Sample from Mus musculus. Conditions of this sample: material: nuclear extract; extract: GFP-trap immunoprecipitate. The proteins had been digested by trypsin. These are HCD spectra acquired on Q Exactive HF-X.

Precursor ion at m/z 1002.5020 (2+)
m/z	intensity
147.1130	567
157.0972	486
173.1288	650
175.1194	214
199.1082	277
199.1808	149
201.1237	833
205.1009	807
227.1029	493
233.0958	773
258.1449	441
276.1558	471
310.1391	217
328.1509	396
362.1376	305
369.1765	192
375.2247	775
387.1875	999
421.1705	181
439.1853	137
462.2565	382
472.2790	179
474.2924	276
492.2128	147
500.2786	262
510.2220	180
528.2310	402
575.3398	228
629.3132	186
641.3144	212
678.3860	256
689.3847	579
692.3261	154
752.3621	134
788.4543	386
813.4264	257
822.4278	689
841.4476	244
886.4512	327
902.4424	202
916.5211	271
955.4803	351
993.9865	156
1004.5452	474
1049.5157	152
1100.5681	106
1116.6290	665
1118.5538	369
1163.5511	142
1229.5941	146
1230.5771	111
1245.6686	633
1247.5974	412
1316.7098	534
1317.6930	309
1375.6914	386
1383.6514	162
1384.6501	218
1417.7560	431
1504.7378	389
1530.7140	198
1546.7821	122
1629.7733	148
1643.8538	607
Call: SLADIEKEYNYGFVVEK - 0.99
Molecular formula: C92H138N20O30; Precursor mass error: +0.3 ppm; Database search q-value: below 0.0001
Labelled peaks: y1+ (147.1130); a2+ (173.1288); b2+ (201.1237); y2-H2O+ (258.1449); y2+ (276.1558); b4-H2O+ (369.1765); y3+ (375.2247); b4+ (387.1875); y4+ (474.2924); b6+ (629.3132); y6+ (678.3860); b12++ (692.3261); y7+ (841.4476); b8+ (886.4512); y15++ (902.4424); prec-NH3++ (993.9865); b9+ (1049.5157); y9+ (1118.5538); b10+ (1163.5511); y10-H2O+ (1229.5941); y10-NH3+ (1230.5771); y10+ (1247.5974); y11+ (1375.6914); b12+ (1383.6514); b12+ iso1 (1384.6501); y12+ (1504.7378); b13+ (1530.7140); b14+ (1629.7733)